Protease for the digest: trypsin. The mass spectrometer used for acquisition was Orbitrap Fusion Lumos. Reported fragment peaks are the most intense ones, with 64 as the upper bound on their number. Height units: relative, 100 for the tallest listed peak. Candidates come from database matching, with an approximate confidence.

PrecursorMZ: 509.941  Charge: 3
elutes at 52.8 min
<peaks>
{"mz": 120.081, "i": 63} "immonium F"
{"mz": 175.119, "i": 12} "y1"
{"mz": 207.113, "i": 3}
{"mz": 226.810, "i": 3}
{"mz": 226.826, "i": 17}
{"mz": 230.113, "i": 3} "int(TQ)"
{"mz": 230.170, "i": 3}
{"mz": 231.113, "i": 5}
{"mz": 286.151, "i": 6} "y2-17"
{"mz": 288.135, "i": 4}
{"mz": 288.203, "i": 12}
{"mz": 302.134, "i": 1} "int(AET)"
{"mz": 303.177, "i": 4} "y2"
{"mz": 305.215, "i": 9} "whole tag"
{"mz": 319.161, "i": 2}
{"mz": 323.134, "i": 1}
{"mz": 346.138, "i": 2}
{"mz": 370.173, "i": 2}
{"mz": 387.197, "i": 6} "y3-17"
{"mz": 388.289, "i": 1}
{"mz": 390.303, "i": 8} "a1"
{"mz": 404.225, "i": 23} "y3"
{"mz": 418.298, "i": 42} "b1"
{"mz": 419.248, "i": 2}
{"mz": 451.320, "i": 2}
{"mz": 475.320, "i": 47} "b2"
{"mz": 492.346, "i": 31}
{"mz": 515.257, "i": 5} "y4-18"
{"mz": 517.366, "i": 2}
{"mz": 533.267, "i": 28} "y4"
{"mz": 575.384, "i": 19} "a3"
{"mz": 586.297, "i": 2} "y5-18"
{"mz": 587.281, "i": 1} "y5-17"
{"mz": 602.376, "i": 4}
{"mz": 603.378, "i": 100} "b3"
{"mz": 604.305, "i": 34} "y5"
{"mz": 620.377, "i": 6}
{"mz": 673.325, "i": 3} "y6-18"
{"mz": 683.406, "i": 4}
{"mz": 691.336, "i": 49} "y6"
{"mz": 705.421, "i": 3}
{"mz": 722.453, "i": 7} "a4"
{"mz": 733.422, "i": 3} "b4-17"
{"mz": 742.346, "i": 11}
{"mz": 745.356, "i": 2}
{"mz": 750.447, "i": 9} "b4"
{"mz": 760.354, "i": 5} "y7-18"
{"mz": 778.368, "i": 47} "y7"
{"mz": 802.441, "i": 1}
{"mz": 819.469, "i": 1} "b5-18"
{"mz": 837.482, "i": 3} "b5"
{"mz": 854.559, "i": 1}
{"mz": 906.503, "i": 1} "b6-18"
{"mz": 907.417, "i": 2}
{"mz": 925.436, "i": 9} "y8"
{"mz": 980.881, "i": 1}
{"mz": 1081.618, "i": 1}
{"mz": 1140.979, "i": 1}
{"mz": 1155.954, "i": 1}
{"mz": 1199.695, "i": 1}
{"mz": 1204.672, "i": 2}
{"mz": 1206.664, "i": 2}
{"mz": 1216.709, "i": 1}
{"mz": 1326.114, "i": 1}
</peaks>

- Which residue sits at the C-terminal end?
  Arginine [R].

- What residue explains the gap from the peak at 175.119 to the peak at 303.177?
  Subtraction gives 128.058, which matches the residue mass of glutamine (Q) (128.059).

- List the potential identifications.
  [TMTpro]-LGQFSSAETQR
Certainty: near certain
Other contenders: none in contention

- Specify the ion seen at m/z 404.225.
  m/z 404.225 corresponds to y3, i.e. the last 3 residues (TQR), charge 1+.

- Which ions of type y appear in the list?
  y1, y2, y3, y4, y5, y6, y7 and y8.

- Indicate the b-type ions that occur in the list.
  b1, b2, b3, b4 and b5.